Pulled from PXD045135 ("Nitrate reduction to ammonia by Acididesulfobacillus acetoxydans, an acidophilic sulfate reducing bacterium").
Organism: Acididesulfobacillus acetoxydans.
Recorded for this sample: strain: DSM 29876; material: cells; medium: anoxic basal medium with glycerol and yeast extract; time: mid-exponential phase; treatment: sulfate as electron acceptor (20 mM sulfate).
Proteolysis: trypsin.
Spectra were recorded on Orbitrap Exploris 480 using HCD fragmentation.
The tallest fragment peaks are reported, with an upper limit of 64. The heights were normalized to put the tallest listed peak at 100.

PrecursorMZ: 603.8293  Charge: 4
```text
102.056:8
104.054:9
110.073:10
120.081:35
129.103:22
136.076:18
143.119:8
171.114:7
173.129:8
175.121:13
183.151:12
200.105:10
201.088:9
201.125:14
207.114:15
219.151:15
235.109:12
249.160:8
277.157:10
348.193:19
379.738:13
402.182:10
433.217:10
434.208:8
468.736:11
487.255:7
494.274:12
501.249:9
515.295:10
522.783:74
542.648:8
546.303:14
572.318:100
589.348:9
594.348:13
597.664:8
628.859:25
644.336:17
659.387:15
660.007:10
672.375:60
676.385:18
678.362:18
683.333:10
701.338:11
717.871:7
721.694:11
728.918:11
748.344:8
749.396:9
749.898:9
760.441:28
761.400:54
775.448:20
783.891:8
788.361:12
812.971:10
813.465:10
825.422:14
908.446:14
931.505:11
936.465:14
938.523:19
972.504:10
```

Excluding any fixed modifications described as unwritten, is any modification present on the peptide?
No.

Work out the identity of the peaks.
102.056 → immonium E
104.054 → immonium M
175.121 → y1
379.738 → y7^2+
402.182 → b4
494.274 → y10^2+
501.249 → b5
522.783 → y11^2+
572.318 → y12^2+
628.859 → y13^2+
672.375 → y14^2+
701.338 → b7
728.918 → y15^2+
788.361 → b8
812.971 → y17^2+

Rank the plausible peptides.
MAQAVAESPALSIVGGGDSVAAVRR
Posterior probability: 0.99

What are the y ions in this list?
y1, y7, y10, y11, y12, y13, y14, y15 and y17.

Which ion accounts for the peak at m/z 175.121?
The peak at m/z 175.121 comes from y1, that is, the last residue (R), charge 1+.

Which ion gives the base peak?
m/z 572.318 corresponds to y12^2+, i.e. the last 12 residues (VGGGDSVAAVRR), charge 2+.

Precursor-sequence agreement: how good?
Against the calculated m/z of 603.8220, the error is +12.0 ppm.